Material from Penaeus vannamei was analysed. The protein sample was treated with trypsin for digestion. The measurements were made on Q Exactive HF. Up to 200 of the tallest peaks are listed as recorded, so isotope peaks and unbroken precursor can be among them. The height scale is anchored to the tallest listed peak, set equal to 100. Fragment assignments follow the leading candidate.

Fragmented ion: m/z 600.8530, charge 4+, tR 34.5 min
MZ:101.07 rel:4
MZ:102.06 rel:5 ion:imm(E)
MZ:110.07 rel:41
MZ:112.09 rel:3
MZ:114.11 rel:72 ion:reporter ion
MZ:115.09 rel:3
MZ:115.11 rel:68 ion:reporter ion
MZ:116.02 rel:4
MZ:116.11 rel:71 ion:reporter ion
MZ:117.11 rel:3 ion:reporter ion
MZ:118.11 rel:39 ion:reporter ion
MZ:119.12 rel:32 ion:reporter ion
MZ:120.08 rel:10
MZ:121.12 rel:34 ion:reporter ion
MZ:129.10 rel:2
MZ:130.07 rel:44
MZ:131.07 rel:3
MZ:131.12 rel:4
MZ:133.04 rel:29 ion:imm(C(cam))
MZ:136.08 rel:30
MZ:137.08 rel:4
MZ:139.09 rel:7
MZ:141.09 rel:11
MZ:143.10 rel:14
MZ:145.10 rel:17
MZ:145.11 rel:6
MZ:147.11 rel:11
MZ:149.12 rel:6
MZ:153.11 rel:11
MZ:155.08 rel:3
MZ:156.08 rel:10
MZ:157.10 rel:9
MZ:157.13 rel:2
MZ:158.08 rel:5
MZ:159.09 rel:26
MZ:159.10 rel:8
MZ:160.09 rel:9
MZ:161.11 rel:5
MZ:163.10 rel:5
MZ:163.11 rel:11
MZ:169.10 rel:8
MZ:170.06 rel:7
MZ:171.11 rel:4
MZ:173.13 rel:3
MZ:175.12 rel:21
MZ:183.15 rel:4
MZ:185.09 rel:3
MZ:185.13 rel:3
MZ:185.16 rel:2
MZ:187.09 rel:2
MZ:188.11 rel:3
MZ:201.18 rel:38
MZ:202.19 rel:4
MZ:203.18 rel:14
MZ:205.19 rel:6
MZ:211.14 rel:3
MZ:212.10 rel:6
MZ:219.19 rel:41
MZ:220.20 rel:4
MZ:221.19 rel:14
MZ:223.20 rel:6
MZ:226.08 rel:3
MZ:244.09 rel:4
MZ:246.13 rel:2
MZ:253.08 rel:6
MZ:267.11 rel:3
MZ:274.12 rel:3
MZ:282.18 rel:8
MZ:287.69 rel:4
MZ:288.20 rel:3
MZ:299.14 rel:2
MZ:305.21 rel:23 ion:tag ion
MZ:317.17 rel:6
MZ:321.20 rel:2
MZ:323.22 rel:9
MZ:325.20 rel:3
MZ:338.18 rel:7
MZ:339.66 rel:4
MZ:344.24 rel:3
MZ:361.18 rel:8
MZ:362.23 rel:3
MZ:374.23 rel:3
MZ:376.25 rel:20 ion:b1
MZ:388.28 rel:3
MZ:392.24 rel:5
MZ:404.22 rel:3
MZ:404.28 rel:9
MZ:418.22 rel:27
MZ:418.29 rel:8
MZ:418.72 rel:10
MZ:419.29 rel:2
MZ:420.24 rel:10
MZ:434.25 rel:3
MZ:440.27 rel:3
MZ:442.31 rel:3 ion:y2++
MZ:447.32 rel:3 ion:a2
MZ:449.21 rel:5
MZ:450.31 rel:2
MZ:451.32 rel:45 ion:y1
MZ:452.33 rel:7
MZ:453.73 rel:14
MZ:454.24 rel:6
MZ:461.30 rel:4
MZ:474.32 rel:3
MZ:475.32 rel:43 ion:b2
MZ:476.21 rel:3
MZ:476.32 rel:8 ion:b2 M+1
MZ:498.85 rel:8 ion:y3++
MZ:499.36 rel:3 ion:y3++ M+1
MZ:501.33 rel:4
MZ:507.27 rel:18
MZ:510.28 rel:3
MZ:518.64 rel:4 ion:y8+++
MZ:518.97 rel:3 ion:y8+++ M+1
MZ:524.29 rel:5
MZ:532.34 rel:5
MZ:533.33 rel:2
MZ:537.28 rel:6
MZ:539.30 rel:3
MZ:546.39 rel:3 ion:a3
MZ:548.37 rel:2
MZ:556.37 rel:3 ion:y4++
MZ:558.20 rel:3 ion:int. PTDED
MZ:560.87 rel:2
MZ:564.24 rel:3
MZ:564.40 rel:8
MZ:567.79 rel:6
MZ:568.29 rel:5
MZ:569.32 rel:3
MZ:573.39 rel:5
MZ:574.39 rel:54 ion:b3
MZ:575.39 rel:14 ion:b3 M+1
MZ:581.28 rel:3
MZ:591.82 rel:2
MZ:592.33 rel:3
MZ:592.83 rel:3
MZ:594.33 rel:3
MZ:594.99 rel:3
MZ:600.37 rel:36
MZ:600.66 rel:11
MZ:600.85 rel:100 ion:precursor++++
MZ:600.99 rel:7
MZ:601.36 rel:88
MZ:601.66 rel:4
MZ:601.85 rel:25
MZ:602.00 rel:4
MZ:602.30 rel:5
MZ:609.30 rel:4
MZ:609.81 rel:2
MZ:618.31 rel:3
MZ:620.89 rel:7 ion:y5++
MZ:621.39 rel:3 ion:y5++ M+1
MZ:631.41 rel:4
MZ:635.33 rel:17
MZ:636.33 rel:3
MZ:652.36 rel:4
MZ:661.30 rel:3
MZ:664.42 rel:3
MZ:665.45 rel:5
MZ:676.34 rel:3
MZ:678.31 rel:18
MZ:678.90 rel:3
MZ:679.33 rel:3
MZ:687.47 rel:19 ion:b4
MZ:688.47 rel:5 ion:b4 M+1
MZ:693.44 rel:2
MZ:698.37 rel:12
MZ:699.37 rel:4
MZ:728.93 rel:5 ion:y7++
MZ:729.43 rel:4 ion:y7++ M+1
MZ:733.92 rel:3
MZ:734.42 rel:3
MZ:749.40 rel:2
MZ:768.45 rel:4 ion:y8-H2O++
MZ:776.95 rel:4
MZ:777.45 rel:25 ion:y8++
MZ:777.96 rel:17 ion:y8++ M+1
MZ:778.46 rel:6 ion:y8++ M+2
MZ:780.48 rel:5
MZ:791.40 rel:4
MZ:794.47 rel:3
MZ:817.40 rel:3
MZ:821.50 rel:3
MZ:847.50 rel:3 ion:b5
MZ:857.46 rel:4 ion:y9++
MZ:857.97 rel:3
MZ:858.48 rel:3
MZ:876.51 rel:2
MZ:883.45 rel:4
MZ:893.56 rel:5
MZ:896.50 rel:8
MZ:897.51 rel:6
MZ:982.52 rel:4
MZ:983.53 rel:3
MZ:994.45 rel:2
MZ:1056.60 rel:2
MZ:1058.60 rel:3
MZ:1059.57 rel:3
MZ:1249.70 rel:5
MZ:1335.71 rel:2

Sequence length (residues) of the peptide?
It has 13 residues.

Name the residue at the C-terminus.
K = lysine.

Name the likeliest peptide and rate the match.
  [iTRAQ8plex]-AVVIC[Carbamidomethyl]PTDEDLK[iTRAQ8plex]K[iTRAQ8plex] (secure)

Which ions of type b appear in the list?
b1, b2, b3, b4 and b5.